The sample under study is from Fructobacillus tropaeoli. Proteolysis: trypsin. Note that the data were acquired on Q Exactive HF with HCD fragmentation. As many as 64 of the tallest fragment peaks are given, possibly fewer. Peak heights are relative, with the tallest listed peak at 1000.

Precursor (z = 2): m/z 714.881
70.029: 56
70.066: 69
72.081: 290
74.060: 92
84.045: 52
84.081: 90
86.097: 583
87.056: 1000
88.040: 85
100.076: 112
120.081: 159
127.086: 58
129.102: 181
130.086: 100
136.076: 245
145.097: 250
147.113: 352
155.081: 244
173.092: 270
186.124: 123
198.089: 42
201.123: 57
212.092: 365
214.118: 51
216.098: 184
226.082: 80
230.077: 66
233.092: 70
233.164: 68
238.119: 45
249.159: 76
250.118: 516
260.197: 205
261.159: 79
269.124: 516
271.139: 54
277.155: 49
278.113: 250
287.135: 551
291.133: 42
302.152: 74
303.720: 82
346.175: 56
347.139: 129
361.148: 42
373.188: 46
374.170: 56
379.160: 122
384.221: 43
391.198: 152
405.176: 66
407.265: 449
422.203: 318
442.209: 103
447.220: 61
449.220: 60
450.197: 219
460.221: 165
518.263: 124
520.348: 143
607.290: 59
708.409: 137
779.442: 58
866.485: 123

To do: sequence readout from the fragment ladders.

The precursor's neutral mass is 1427.747 Da, given m/z 714.881 and charge 2+.

y-ion ladder, read starting at the C-terminus, from H2O plus a proton (19.018):
y1 147.113: +128.095 = K
y2 260.197: +113.084 = L/I
y3 407.265: +147.068 = F
y4 520.348: +113.083 = L/I
y6 708.409: +188.061 = a mass that would fit G + M, or S + T
y7 779.442: +71.033 = A
y8 866.485: +87.043 = S
MH+ exceeds the last y ion by 562.27, corresponding to an unread stretch

Series: b; read from: N-terminus; start: a proton (1.007):
b2 173.092: +172.085 = a mass that would fit A + T
b3 287.135: +114.043 = N
b4 450.197: +163.062 = Y

From b 450.197, y 866.485 and the neutral mass: 113.08 = L/I

Together the steps give <172.085>NYLSA<188.061>LFLK, with each open stretch written as its mass. Mass does not tell L from I, so L stands for either.

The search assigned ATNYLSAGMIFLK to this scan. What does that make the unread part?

- AT: calculated 172.085, observed 172.085
- GM: calculated 188.062, observed 188.061
Peptide mass: 1427.748 Da (calculated).

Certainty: confident
Fragment ions: 147.11: y1; 260.20: y2; 407.27: y3; 520.35: y4; 708.41: y6; 779.44: y7; 866.49: y8; 173.09: b2; 287.14: b3; 450.20: b4; 129.10: y1-H2O; 130.09: y1-NH3; 155.08: b2-H2O; 269.12: b3-H2O; 145.10: a2; 422.20: a4; 198.09: int TN-H2O; 201.12: int LS; 216.10: int TN; 233.16: int IF-CO; 249.16: int YL-CO; 250.12: int NY-CO; 261.16: int IF; 277.16: int YL; 278.11: int NY; 302.15: int GMI; 347.14: int SAGM; 361.15: int TNY-H2O; 373.19: int AGMI; 379.16: int TNY; 391.20: int NYL; 449.22: int GMIF; 74.06: imm(T); 84.08: imm(K-NH3); 86.10: imm(L/I); 87.06: imm(N); 120.08: imm(F); 136.08: imm(Y)